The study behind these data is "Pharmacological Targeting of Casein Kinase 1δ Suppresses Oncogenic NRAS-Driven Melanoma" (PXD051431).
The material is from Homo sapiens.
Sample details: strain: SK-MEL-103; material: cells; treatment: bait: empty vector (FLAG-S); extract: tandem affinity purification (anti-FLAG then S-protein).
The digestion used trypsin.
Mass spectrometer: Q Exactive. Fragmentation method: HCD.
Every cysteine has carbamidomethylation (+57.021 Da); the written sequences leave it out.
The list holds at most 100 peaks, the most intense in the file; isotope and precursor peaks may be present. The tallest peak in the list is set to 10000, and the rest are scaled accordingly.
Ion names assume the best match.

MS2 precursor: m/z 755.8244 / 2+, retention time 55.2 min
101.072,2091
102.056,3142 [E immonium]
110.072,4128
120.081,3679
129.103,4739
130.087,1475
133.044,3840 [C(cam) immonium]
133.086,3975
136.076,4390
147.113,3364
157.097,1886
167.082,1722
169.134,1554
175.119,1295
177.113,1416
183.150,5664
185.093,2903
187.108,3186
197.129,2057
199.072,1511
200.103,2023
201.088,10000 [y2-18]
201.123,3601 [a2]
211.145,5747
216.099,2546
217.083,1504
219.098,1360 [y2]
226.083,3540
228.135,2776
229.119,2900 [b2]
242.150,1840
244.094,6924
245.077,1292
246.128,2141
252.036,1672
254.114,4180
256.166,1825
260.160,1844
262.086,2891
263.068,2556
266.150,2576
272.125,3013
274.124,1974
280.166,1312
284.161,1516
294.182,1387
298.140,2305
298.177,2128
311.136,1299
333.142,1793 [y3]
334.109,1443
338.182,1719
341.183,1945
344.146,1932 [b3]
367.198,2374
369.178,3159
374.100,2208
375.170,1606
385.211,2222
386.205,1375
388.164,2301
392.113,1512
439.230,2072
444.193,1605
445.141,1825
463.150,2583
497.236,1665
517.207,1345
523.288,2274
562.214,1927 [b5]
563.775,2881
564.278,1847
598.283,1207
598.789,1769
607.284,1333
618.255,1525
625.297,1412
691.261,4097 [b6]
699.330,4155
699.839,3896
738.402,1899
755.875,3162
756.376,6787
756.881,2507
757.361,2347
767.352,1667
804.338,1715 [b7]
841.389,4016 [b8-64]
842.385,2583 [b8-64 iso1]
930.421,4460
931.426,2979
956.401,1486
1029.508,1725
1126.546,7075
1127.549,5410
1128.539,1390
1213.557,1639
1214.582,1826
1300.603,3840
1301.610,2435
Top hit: VEDM(+15.99)AELTCLNEA - very likely
PTMs: oxidation on M4; Calculated monoisotopic mass: 1509.6327 Da; Explained intensity: 16%; Cleavages seen: 7 of 12; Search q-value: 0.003; Observed mass: 1509.634 Da; Termini: one end was not made by the enzyme; Order not shown by the fragments: V1-E2, M4-A5, T8-L10, E12-A13